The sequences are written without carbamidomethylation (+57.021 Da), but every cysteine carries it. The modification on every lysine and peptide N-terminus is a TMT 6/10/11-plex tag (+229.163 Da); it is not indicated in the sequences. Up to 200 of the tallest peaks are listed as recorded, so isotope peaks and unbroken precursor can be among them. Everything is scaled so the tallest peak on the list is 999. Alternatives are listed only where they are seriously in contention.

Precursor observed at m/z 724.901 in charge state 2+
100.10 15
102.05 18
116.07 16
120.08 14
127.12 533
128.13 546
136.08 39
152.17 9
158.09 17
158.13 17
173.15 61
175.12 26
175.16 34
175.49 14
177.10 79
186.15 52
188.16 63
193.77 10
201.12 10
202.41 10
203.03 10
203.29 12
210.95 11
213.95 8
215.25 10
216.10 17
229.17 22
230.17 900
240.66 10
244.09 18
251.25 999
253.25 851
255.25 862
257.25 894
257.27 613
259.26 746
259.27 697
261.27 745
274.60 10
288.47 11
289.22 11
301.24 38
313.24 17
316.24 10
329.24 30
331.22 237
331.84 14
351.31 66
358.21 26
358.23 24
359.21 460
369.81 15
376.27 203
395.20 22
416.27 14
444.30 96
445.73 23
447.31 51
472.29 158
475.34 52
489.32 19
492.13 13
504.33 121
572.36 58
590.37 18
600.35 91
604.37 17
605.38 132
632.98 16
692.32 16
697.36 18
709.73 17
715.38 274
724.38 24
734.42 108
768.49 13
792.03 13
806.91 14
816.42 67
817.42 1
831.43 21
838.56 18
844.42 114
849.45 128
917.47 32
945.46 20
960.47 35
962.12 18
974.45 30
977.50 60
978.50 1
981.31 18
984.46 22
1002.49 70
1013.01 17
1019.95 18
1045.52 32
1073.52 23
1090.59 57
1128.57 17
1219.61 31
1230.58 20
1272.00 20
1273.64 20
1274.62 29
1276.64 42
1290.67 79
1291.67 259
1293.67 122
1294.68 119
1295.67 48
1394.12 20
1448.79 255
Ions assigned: 102.05 [imm(E)] | 127.12 [tag reporter] | 128.13 [tag reporter] | 230.17 [intact tag] | 331.22 [a1] | 359.21 [b1] | 376.27 [y1] | 444.30 [a2] | 447.31 [y2] | 472.29 [b2] | 504.33 [y3] | 572.36 [a3] | 600.35 [b3] | 605.38 [y4] | 697.36 [b4-H2O] | 715.38 [b4] | 734.42 [y5] | 816.42 [a5] | 817.42 [a5 iso1] | 844.42 [b5] | 849.45 [y6] | 917.47 [a6] | 945.46 [b6] | 1002.49 [b7] | 1090.59 [y8] | 1448.79 [precursor]
Rank 1: ELQDETGAK
Confidence: confident, 99%
Other contenders: nothing close
Modifications: only the fixed ones
Chemical formula: C56[13C]8H107N13[15N]2O22
Matched intensity: 35%
Bonds covered: 8 of 8
Precursor neutral mass: 1447.787 Da

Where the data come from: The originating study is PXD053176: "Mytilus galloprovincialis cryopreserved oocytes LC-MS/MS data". Sample organism: Mytilus galloprovincialis. Recorded for this sample: material: oocytes; multiplexed conditions: seawater control, DMSO 1.5 M, ethylene glycol 1.5 M, each cryoprotectant with flash freezing or monitored slow freezing; fraction: 1. The proteins underwent trypsin digestion. Spectrometer: LTQ Orbitrap Elite.